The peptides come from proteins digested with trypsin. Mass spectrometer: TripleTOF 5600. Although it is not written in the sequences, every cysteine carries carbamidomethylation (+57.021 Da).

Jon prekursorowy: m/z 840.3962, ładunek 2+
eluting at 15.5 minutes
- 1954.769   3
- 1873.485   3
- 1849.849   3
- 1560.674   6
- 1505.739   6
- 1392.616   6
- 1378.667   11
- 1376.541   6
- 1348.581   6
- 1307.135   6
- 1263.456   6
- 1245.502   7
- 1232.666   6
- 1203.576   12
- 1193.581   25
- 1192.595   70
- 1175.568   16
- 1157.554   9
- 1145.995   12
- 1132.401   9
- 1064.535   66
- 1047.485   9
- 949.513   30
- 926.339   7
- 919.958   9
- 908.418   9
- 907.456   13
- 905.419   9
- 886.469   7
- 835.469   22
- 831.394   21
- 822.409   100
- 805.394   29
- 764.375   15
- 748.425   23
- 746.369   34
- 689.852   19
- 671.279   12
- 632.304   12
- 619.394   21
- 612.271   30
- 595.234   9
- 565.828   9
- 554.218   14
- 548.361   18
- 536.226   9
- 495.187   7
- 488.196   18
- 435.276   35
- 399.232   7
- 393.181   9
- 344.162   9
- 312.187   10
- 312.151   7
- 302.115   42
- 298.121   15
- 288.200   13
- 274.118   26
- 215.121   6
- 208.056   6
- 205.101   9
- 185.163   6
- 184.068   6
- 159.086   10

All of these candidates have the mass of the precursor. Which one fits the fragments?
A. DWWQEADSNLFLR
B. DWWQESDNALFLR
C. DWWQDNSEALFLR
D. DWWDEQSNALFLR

Chosen: C (DWWQDNSEALFLR).

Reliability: firm
Identified fragments: 274.118 = a2; 288.200 = y2; 302.115 = b2; 435.276 = y3; 488.196 = b3; 548.361 = y4; 619.394 = y5; 689.852 = y11(2+); 748.425 = y6; 831.394 = p-H2O(2+); 835.469 = y7; 949.513 = y8; 1064.535 = y9; 1175.568 = y10-NH3; 1192.595 = y10; 1245.502 = b10; 1378.667 = y11